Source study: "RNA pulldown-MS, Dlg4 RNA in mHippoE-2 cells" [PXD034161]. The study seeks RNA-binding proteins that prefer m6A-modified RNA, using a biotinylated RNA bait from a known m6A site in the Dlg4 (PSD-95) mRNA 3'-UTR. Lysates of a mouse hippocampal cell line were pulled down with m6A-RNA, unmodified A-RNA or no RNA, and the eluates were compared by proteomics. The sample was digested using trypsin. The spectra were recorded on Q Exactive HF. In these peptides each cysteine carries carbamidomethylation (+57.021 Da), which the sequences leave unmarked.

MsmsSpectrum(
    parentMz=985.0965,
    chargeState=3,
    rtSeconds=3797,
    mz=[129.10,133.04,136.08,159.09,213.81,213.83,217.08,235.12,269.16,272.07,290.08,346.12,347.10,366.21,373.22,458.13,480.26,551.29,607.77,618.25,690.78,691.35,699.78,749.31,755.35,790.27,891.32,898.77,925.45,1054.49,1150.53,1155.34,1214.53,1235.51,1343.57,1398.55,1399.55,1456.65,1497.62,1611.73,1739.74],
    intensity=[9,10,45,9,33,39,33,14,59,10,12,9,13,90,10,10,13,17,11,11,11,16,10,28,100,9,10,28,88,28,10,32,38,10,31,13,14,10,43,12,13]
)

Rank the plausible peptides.
SEEEEDATKDTYVIECEGIGM(+15.99)ANPHL
Estimated confidence: very high

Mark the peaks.
269.16 y2; 366.21 y3; 480.26 y4; 551.29 y5; 755.35 y7; 925.45 y9; 1054.49 y10; 1214.53 y11; 607.77 y11^2; 1343.57 y12; 1456.65 y13; 217.08 b2; 346.12 b3; 790.27 b7; 891.32 b8; 618.25 b11^2; 1398.55 b12; 699.78 b12^2; 1497.62 b13; 749.31 b13^2; 1739.74 b15; 691.35 y7-64; 1150.53 y11-64; 690.78 b12-18^2; 235.12 int(PH); 272.07 int(EC-18); 290.08 int(EC); 347.10 int(CEG); 133.04 immonium C(cam); 136.08 immonium Y; 1399.55 b12+i

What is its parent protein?
RNA 3'-terminal phosphate cyclase (RtcA, Q9D7H3), residues 341 to 366.

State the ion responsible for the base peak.
Peak at m/z 755.35, assigned y7: the last 7 residues (GMANPHL), charge 1+.

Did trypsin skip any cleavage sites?
1 skipped, after K9.

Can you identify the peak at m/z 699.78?
The peak at m/z 699.78 is assigned to b12^2, which represents the first 12 residues (SEEEEDATKDTY), charge 2+.